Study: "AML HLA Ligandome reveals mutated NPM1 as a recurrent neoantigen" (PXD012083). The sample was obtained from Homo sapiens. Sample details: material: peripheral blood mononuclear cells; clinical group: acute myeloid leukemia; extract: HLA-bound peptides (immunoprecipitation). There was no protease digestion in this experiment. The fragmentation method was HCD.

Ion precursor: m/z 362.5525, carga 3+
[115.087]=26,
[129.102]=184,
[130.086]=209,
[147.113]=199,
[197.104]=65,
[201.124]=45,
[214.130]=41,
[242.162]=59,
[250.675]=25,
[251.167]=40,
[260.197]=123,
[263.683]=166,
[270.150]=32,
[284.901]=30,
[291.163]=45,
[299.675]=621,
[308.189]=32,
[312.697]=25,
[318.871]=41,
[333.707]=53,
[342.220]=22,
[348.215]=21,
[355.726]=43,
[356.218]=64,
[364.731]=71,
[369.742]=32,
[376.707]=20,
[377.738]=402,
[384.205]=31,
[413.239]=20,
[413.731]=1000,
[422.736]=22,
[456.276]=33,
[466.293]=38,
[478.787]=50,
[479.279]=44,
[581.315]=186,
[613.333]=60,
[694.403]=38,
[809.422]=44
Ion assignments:
147.11  y1+ +K
260.20  y2+ +L
214.13  b2+ +GR
242.16  b4++ +IR
299.68  b5++ +D
356.22  b6++ +I
413.73  b7++ +D
129.10  y1-H2O+
130.09  y1-NH3+
197.10  b2-NH3+
466.29  b4-NH3+
581.32  b5-NH3+
291.16  b5-NH3++
694.40  b6-NH3+
809.42  b7-NH3+
Best candidate: GRIRDIDLK
Posterior probability: 99%
Precursor error: +0.3 ppm | Bonds covered: 6 of 8 | Residues whose order the peaks leave open: G1-R2, I3-R4